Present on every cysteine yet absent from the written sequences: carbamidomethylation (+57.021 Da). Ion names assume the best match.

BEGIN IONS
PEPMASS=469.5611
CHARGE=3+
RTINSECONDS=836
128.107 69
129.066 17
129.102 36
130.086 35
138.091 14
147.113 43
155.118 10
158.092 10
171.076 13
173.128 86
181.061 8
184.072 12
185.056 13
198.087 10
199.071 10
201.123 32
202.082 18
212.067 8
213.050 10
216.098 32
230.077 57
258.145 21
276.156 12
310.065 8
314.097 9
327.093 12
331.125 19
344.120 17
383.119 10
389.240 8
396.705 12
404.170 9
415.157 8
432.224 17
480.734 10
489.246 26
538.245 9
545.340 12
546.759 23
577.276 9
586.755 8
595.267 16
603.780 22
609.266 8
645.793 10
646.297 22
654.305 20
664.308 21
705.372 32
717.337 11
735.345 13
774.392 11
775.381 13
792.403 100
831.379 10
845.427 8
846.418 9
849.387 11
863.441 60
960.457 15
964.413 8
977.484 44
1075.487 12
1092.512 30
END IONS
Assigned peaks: 147.11 y1, 276.16 y2, 389.24 y3, 545.34 y4, 705.37 y5, 792.40 y6, 396.71 y6++, 863.44 y7, 432.22 y7++, 977.48 y8, 489.25 y8++, 1092.51 y9, 546.76 y9++, 603.78 y10++, 654.31 y11++, 201.12 b2, 129.10 y1-H2O, 130.09 y1-NH3, 258.15 y2-H2O, 774.39 y6-H2O, 775.38 y6-NH3, 845.43 y7-H2O, 846.42 y7-NH3, 960.46 y8-NH3, 480.73 y8-NH3++, 1075.49 y9-NH3, 538.25 y9-NH3++, 595.27 y10-NH3++, 645.79 y11-NH3++, 173.13 a2, 198.09 TN-H2O internal, 202.08 ND-CO internal, 216.10 TN internal, 230.08 ND internal, 331.13 TND internal, 344.12 NDN internal, 404.17 SCR internal, 415.16 NDNA internal
Peptide candidates:
1. VTNDNASCRLEK (99%)
Chemical formula: C55H95N19O22S
Theoretical neutral mass: 1405.6620 Da
Explained intensity: 73%
Backbone bonds with an ion: 11 of 11
Neutral mass: 1405.661 Da
Stretches of unproven order: none

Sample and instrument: Sample details: run type: standard. Fragmentation: HCD. Sample: chemically synthesised peptides.